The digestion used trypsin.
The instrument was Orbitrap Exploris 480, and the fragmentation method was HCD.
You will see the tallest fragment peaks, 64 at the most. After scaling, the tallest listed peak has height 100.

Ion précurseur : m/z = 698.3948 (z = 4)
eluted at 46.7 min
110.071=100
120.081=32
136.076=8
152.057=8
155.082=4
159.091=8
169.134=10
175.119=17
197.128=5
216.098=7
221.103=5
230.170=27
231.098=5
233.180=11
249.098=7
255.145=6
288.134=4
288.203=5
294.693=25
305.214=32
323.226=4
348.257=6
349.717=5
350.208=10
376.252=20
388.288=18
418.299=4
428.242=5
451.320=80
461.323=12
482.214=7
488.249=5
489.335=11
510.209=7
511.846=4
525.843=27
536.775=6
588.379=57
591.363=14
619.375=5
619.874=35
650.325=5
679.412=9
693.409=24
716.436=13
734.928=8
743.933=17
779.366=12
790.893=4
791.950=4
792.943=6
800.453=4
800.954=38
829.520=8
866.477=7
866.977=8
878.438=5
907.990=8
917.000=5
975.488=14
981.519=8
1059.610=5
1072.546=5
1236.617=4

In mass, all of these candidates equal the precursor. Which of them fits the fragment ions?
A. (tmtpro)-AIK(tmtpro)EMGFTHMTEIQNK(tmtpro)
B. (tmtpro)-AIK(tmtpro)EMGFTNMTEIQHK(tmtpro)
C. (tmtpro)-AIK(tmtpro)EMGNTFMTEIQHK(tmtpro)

Candidate B: (tmtpro)-AIK(tmtpro)EMGFTNMTEIQHK(tmtpro). b and y ions that find a matching peak: 9 for A, 18 for B and 16 for C.

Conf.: confident
Peak labels:
110.071  imm(H)
120.081  imm(F)
216.098  int. TN
231.098  int. TE
294.693  y2^2+
305.214  intact tag
348.257  a1
350.208  y3-NH3^2+
376.252  b1
451.320  y1
461.323  b3^2+
489.335  b2
525.843  b4^2+
588.379  y2
591.363  b5^2+
619.874  b6^2+
693.409  b7^2+
716.436  y3
734.928  b8-H2O^2+
743.933  b8^2+
791.950  b9-H2O^2+
800.954  b9^2+
829.520  y4
866.477  b10^2+
866.977  b10^2+ isotope
907.990  b11-H2O^2+
917.000  b11^2+
981.519  b12^2+
1059.610  y6